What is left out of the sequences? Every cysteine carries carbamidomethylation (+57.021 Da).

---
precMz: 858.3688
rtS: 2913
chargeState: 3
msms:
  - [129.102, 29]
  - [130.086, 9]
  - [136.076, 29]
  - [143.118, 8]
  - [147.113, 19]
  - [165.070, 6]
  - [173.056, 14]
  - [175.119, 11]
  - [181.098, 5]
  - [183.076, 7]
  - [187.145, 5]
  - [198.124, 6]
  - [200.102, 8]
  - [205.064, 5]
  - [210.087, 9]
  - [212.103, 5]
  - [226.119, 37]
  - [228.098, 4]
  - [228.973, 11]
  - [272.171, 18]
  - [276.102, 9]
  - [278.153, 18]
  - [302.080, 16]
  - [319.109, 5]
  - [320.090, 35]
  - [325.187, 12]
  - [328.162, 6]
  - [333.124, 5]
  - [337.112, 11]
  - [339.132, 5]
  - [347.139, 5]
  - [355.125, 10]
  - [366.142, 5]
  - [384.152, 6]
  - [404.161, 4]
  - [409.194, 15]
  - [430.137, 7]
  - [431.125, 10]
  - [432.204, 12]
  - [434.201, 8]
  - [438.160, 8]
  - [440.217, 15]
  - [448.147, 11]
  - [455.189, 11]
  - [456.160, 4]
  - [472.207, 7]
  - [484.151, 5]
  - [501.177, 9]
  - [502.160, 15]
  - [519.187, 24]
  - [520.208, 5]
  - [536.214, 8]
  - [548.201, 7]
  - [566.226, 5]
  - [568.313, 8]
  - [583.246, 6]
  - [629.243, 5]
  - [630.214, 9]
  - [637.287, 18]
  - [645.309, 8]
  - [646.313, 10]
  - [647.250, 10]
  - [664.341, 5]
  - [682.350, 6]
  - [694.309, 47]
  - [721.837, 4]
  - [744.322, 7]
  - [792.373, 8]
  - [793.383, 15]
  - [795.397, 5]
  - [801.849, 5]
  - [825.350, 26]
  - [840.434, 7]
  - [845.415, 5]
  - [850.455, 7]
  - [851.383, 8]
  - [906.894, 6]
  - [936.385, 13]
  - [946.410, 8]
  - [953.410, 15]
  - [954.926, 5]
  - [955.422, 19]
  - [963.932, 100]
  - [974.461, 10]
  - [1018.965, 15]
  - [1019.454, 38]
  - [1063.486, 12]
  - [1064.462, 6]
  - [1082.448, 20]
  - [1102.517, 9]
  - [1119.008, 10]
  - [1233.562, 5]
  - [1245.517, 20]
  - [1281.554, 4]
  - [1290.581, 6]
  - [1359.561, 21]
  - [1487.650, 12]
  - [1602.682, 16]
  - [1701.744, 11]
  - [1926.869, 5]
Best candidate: N[+0.9840]GM[+15.9949]QAQPQVDKNYEQMGPMMMK
Probability correct: 95%
Mods: deamidation on N1 and oxidation on M3
Elemental formula: C105H169N29O36S5
Monoisotopic mass: 2572.0889 Da
Precursor error: -1.7 ppm
Share of listed intensity explained: 74%
Cleavages seen: 18 of 21
Measured neutral mass: 2572.085 Da
Assigned peaks:
963.932 y16(2+)
694.309 y6
1019.454 y17-NH3(2+)
226.119 internal QP
320.090 b3
136.076 imm. Y
129.102 y1-H2O
825.350 y7
519.187 b5
1359.561 y11
1082.448 y9
1245.517 y10
147.113 y1
955.422 y16-NH3(2+)
278.153 y2
637.287 y5
1602.682 y13
302.080 b3-H2O
409.194 y3
953.410 y8
1018.965 y17-H2O(2+)
440.217 internal PQVD
502.160 b5-NH3
173.056 b2
936.385 y8-NH3
1063.486 y18(2+)
1487.650 y12
325.187 internal PQV
448.147 b4
1701.744 y14
455.189 b5-CH4SO
1119.008 y19-NH3(2+)
647.250 b6
431.125 b4-NH3
630.214 b6-NH3
276.102 internal M[+15.9949]Q
501.177 b5-H2O
130.086 y1-NH3
568.313 internal PQVDK
851.383 y14(2+)
200.102 internal QA
744.322 y12(2+)
430.137 b4-H2O
328.162 internal QAQ
682.350 internal PQVDKN
198.124 internal QP-CO
906.894 y15-NH3(2+)
583.246 b6-CH4SO
384.152 b4-CH4SO
801.849 y13(2+)
333.124 internal GM[+15.9949]Q
954.926 y16-H2O(2+)
1926.869 y16
629.243 b6-H2O
347.139 internal M[+15.9949]QA
205.064 internal GM[+15.9949]
404.161 internal GM[+15.9949]QA

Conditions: Conditions of this sample: organism: Metallosphaera javensis; material: whole cells; treatment: none (host monoculture). Proteolysis was carried out with trypsin. Acquired on Orbitrap Exploris 480 with HCD.